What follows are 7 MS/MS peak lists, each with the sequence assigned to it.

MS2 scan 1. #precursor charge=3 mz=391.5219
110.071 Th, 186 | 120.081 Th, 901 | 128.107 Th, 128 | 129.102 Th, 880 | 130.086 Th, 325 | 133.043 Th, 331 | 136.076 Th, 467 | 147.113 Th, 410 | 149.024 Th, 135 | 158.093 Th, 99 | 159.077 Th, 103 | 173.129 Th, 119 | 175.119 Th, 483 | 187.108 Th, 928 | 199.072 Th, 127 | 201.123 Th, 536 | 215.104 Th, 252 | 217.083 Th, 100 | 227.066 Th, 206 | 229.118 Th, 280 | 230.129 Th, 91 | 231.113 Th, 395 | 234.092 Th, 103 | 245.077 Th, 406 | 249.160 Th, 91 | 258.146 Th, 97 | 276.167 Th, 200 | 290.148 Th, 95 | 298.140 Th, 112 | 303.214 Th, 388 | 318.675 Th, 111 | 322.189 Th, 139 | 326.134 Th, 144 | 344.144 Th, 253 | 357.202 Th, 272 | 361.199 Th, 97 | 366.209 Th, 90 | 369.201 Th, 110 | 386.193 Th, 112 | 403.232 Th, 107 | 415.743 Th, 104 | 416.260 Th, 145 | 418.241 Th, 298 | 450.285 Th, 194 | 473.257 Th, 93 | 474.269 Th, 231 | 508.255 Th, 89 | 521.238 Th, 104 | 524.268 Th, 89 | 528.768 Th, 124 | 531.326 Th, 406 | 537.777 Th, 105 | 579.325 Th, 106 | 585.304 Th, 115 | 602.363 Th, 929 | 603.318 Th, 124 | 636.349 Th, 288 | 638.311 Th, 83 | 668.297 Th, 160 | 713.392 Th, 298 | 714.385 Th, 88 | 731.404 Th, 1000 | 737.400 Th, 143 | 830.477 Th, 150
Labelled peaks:
147.113,y1
303.214,y2
450.285,y3
579.325,y4
636.349,y5
318.675,y5^2
737.400,y6
369.201,y6^2
129.102,y1-H2O
130.086,y1-NH3
120.081,imm. F
133.043,imm. C(cam)
Possible peptides:
1. QFC(+57.02)TGEFRK: confident
Precursor neutral mass: 1171.544 Da

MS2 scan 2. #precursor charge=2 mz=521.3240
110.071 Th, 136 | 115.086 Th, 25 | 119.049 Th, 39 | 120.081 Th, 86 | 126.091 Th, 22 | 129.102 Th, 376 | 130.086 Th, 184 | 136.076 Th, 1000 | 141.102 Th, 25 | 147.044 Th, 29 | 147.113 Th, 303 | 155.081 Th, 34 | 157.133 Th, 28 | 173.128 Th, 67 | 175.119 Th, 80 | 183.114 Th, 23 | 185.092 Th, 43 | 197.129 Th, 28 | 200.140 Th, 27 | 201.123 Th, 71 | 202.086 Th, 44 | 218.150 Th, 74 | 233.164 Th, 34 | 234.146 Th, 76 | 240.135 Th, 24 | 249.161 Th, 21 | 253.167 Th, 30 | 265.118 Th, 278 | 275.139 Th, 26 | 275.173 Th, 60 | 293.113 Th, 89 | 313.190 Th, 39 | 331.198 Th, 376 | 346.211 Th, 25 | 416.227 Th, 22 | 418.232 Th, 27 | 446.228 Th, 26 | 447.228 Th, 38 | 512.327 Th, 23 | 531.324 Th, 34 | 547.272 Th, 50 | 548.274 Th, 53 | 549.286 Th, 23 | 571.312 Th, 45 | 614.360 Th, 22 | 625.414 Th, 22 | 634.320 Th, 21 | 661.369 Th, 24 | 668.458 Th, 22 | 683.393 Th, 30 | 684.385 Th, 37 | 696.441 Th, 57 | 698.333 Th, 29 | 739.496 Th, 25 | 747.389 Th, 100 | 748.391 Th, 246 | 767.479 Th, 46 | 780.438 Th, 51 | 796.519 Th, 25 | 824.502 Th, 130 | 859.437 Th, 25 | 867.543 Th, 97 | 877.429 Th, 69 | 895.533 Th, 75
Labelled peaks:
147.113,y1
218.150,y2
275.173,y3
346.211,y4
512.327,b4
625.414,b5
696.441,b6
767.479,b7
824.502,b8
895.533,b9
129.102,y1-H2O
130.086,y1-NH3
200.140,y2-H2O
201.123,y2-NH3
253.167,b2-NH3
867.543,a9
313.190,internal LAAG
Possible peptides:
1. LRELLAAGAK: confident
Precursor neutral mass: 1040.633 Da

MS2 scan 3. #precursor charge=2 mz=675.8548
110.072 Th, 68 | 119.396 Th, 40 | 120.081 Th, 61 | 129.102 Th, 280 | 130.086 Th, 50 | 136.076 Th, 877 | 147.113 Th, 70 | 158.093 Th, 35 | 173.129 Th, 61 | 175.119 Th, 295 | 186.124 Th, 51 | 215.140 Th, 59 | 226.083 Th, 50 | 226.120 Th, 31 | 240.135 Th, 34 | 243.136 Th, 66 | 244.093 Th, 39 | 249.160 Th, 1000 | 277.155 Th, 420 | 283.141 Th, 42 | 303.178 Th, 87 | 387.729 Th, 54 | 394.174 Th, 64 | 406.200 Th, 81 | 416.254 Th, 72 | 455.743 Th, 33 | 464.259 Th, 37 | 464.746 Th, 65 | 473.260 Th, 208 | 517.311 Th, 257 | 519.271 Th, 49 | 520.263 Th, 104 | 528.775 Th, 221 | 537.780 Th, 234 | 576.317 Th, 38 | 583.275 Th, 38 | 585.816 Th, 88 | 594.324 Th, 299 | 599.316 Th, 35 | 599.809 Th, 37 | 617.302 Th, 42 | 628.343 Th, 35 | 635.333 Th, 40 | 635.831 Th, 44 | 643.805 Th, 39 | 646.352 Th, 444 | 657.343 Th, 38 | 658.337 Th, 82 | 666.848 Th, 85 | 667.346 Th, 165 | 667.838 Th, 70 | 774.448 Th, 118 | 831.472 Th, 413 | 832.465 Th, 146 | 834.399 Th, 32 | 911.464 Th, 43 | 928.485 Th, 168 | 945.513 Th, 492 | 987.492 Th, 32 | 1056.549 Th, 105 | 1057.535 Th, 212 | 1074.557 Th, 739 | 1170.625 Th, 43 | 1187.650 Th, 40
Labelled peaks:
175.119,y1
303.178,y2
517.311,y4
646.352,y5
774.448,y6
387.729,y6^2
831.472,y7
945.513,y8
473.260,y8^2
1074.557,y9
537.780,y9^2
1187.650,y10
594.324,y10^2
277.155,b2
406.200,b3
834.399,b7
158.093,y1-NH3
628.343,y5-H2O
928.485,y8-NH3
464.259,y8-H2O^2
464.746,y8-NH3^2
1056.549,y9-H2O
1057.535,y9-NH3
528.775,y9-H2O^2
585.816,y10-NH3^2
249.160,a2
666.848,parent-H2O^2
667.346,parent-NH3^2
186.124,internal GK
215.140,internal TL
226.083,internal EN-H2O
243.136,internal LE
244.093,internal EN
136.076,imm. Y
Possible peptides:
1. YLENGKETLQR: confident
Precursor neutral mass: 1349.695 Da

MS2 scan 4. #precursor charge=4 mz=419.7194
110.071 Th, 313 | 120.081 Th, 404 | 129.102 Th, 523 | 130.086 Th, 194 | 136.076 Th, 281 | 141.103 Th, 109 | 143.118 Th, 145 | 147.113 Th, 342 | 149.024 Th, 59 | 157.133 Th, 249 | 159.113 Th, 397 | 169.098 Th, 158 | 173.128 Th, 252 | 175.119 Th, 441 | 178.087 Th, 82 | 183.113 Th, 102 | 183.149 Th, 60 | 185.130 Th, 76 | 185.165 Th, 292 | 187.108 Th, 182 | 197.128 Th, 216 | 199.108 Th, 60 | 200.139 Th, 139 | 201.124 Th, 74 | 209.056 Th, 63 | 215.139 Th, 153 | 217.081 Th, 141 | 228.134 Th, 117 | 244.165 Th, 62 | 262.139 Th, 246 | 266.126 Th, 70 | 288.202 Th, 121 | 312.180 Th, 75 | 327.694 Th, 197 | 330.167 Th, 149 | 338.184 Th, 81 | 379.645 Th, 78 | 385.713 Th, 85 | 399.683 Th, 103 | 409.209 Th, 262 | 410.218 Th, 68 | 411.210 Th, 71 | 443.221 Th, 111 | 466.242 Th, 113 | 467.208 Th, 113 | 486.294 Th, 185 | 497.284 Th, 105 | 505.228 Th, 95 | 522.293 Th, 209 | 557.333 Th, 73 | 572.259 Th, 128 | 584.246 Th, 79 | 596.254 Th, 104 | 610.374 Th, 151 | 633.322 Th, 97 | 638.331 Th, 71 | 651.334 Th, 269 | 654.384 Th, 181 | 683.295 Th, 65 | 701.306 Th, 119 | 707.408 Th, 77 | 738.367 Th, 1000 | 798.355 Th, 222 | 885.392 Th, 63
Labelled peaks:
175.119,y1
312.180,y2
443.221,y3
572.259,y4
701.306,y5
798.355,y6
399.683,y6^2
885.392,y7
683.295,y5-H2O
185.165,a2
110.071,imm. H
Possible peptides:
1. VITVHQISPEEMHR: confident
Precursor neutral mass: 1674.848 Da

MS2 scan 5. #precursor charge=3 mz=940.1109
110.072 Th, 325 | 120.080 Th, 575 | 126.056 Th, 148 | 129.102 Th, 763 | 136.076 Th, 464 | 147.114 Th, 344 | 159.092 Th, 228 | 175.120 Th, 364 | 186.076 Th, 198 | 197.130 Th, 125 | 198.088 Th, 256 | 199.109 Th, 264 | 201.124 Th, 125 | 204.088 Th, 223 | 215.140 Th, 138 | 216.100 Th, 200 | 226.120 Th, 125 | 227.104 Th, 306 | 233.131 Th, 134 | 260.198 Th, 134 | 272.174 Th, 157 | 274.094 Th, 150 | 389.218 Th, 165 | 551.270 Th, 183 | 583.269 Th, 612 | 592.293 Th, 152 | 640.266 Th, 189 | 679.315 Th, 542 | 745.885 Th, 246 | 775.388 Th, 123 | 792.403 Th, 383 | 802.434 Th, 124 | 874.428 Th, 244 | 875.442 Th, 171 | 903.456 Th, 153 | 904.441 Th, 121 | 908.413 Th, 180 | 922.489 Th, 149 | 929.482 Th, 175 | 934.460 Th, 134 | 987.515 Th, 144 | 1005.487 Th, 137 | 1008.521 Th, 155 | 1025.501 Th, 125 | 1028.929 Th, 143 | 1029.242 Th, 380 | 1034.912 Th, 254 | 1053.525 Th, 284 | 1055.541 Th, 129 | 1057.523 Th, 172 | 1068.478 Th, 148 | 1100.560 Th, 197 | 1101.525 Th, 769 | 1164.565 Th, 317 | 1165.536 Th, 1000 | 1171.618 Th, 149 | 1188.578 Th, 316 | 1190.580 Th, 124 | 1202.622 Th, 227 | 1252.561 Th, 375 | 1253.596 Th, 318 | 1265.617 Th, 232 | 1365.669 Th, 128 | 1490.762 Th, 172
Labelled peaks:
175.120,y1
592.293,y5
679.315,y6
792.403,y7
1068.478,y9
1165.536,y10
583.269,y10^2
1252.561,y11
1365.669,y12
216.100,b3
775.388,y7-NH3
875.442,y8-CH4SO
551.270,y10-CH4SO^2
1025.501,y18-H2O^2
198.088,b3-H2O
120.080,imm. F
159.092,imm. W
Possible peptides:
1. GSAFSTSISKQETELSPEM(+15.99)ISSGSWR: fairly confident
Precursor neutral mass: 2817.311 Da

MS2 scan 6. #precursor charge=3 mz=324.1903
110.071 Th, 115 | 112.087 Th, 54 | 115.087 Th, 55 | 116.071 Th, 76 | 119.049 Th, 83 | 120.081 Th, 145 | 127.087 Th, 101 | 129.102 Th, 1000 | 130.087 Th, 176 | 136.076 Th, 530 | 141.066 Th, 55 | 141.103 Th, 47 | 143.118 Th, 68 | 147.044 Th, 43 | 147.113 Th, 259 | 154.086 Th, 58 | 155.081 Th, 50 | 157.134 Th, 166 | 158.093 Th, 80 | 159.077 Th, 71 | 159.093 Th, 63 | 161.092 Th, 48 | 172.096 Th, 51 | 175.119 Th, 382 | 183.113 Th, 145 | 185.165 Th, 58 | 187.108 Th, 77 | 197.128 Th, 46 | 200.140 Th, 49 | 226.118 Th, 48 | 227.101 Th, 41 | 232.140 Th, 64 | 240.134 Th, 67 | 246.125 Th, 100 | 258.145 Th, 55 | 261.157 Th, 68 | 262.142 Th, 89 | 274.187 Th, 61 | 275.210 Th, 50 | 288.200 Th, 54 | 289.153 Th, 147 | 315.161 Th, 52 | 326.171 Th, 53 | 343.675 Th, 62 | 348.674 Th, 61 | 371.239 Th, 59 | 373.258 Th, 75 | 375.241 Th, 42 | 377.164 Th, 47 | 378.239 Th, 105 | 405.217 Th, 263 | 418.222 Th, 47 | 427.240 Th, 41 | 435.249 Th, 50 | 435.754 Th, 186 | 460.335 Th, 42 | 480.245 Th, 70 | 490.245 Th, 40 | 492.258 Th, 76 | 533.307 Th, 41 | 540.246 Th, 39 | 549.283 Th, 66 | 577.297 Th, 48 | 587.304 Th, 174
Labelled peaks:
147.113,y1
262.142,y2
377.164,y3
490.245,y4
587.304,y5
129.102,y1-H2O
130.087,y1-NH3
157.134,a2
Possible peptides:
1. ALAKPLDDK: fairly confident
Precursor neutral mass: 969.549 Da

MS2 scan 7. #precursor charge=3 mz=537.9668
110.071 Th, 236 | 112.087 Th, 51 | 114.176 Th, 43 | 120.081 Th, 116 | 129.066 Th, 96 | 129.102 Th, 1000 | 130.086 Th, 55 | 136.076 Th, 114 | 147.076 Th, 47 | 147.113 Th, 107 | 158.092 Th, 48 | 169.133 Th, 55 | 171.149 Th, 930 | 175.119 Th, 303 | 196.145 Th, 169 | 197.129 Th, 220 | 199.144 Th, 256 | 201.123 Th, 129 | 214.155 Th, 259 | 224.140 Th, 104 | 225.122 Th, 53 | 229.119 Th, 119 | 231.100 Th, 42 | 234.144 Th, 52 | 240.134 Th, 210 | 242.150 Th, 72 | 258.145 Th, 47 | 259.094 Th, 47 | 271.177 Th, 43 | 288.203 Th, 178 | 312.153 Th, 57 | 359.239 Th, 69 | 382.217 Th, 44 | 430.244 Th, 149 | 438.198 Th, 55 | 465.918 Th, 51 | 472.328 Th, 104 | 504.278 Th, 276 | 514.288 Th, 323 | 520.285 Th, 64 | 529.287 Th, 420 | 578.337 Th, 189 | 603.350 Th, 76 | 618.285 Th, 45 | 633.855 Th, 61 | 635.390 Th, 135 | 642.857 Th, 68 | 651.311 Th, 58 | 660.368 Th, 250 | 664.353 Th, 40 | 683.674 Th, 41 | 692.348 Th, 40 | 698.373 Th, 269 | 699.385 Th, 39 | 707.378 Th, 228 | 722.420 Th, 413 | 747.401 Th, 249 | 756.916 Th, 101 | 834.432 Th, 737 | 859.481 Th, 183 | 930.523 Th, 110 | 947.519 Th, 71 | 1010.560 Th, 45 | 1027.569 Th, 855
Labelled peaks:
175.119,y1
288.203,y2
359.239,y3
472.328,y4
635.390,y5
722.420,y6
859.481,y7
430.244,y7^2
930.523,y8
1027.569,y9
514.288,y9^2
578.337,y10^2
642.857,y11^2
707.378,y12^2
756.916,y13^2
199.144,b2
158.092,y1-NH3
271.177,y2-NH3
633.855,y11-H2O^2
698.373,y12-H2O^2
171.149,a2
201.123,internal VE-CO
229.119,internal VE
240.134,internal EK-H2O
258.145,internal EK
259.094,internal EE
110.071,imm. H
112.087,imm. R-NH3
136.076,imm. Y
Possible peptides:
1. VVEEKPAHSYLALR: confident
Precursor neutral mass: 1610.879 Da

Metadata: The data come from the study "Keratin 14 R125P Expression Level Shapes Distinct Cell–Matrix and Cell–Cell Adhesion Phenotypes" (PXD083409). This sample is of Homo sapiens origin. Experimental condition: material: integrin adhesion complexes from keratinocytes; time: 72 h culture; extract: DTBP-crosslinked integrin adhesion complex isolation, in-gel trypsin digestion. The peptides result from digestion with trypsin. Run on Q Exactive HF.